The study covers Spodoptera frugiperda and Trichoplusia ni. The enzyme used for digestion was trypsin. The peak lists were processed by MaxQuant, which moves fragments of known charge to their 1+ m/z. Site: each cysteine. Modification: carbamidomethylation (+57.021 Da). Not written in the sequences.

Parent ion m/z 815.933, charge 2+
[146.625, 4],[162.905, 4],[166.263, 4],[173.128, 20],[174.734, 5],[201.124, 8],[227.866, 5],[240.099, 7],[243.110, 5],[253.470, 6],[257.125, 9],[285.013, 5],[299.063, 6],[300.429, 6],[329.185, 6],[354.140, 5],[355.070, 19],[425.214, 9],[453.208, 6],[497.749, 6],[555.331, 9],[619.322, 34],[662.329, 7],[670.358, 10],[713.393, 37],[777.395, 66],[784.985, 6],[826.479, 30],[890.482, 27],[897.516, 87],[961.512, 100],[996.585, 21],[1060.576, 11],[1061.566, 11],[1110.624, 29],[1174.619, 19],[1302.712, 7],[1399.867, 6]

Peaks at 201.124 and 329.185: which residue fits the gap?
A gap of 128.061 fits glutamine (Q), residue mass 128.059.

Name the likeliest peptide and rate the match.
SLQQNVALSAPIM[Oxidation]SR
Estimated probability: 0.99

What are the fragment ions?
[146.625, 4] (unknown),[162.905, 4] (unknown),[166.263, 4] (unknown),[173.128, 20] (a2),[174.734, 5] (unknown),[201.124, 8] (b2),[227.866, 5] (unknown),[240.099, 7] (unknown),[243.110, 5] (int(QN)),[253.470, 6] (unknown),[257.125, 9] (int(QQ)),[285.013, 5] (unknown),[299.063, 6] (unknown),[300.429, 6] (unknown),[329.185, 6] (b3),[354.140, 5] (unknown),[355.070, 19] (unknown),[425.214, 9] (unknown),[453.208, 6] (unknown),[497.749, 6] (unknown),[555.331, 9] (y5-CH4SO),[619.322, 34] (y5),[662.329, 7] (unknown),[670.358, 10] (b6),[713.393, 37] (y7-CH4SO),[777.395, 66] (y7),[784.985, 6] (unknown),[826.479, 30] (y8-CH4SO),[890.482, 27] (y8),[897.516, 87] (y9-CH4SO),[961.512, 100] (y9),[996.585, 21] (y10-CH4SO),[1060.576, 11] (y10),[1061.566, 11] (unknown),[1110.624, 29] (y11-CH4SO),[1174.619, 19] (y11),[1302.712, 7] (unknown),[1399.867, 6] (unknown)

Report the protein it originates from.
DNA replication licensing factor MCM6 (LOC118270792, A0A2H1VSP1, Spodoptera frugiperda), residues 514 to 528; the same sequence is also encoded elsewhere (other genes: 1).

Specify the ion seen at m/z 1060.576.
What appears at m/z 1060.576 is y10, namely the last 10 residues (VALSAPIMSR), charge 1+.